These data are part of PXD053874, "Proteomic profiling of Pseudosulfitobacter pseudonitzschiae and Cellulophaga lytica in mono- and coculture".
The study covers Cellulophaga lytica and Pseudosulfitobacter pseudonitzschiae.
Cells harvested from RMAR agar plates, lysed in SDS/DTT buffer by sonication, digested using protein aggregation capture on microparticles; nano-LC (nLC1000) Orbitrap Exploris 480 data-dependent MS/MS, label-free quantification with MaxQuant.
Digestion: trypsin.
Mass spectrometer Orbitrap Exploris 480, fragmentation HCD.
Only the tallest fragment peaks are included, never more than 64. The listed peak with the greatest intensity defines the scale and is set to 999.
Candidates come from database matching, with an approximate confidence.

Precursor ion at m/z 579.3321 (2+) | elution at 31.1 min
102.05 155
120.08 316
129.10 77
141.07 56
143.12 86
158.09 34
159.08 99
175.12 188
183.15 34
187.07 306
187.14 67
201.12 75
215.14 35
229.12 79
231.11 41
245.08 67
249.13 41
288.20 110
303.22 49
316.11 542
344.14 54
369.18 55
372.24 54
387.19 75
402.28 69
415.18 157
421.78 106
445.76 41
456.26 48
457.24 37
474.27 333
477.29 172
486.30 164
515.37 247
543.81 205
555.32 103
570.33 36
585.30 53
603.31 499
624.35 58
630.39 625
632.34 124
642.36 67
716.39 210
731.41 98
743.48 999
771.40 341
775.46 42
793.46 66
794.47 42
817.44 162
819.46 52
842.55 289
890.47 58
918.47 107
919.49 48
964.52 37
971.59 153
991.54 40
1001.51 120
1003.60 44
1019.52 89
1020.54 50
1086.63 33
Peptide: EGQQISLVKR
Conf.: 50%
Precursor neutral mass: 1156.650 Da
Annotation: a1+ (102.05); y1-NH3+ (158.09); a2+ (159.08); y1+ (175.12); b2+ (187.07); y2+ (303.22); y3+ (402.28); y8-H2O++ (477.29); y8++ (486.30); y4+ (515.37); parent-H2O++ (570.33); y8+ (971.59)
Likely also present: IRDAVSEFTIEGELR, 3+, precursor 578.97. Ions: y2+ (288.20); y4+ (474.27); b5+ (555.32); y5+ (603.31); y6+ (716.39); b7+ (771.40); y7+ (817.44); b8+ (918.47); b9+ (1019.52)